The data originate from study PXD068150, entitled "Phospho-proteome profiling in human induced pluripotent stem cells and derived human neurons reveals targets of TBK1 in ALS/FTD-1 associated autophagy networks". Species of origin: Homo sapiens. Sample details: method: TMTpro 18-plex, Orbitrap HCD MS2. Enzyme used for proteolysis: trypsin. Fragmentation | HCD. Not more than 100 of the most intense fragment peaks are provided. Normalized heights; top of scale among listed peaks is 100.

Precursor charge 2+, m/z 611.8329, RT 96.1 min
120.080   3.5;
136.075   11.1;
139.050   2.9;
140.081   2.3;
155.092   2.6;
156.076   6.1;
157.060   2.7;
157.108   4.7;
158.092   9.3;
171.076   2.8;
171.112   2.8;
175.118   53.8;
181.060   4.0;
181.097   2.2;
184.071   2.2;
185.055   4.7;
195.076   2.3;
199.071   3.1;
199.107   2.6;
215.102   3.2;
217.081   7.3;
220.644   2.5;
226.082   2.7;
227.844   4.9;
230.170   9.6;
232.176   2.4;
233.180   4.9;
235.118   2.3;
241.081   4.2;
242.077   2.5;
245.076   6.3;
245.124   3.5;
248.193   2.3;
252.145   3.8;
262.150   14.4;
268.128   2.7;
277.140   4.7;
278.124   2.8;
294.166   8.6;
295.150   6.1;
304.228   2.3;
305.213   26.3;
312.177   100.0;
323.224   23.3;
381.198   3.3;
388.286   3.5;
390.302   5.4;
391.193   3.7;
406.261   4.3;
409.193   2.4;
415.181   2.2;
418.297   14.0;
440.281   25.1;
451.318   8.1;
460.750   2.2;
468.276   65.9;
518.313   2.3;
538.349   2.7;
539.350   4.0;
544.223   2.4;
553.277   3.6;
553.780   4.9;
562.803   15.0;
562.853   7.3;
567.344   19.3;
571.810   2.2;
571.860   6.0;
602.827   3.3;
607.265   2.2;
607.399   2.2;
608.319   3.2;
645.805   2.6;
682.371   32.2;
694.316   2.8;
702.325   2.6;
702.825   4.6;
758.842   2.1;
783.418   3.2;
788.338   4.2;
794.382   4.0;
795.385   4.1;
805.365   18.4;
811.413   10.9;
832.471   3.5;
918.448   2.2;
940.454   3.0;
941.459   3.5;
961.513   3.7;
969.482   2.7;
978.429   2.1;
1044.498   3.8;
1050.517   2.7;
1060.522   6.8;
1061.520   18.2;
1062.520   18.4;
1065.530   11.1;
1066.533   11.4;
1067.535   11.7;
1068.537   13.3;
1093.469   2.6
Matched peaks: y1 at 175.118, y2 at 262.150, y3 at 391.193, y5 at 607.265, y7 at 805.365, b1 at 418.297, b5 at 832.471, b6 at 961.513, y1-H2O at 157.108, y1-NH3 at 158.092, y2-NH3 at 245.124, y7-NH3 at 788.338, a1 at 390.302, prec-H2O^2+ at 602.827, cleaved tag at 305.213
Peptide candidates:
1. (+304.21)-LPTSEESR: firm
Modifications: a TMTpro tag on the N-terminus
Calculated mass: 1221.6526 Da
Matched intensity: 21%
Cleavages seen: 5 of 7
Species: Homo sapiens